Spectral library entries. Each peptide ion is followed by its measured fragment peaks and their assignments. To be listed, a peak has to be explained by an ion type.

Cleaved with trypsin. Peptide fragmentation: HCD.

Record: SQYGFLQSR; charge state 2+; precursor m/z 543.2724
[870.445 100] y7;
[707.382 60] y6;
[216.097 58] b2;
[86.095 41] immonium L/I;
[120.080 21] immonium F;
[136.076 17] immonium Y;
[175.119 14] y1;
[503.294 13] y4;
[390.206 12] y3;
[650.361 12] y5;
[199.069 12] b2-17
Confidence: 0.99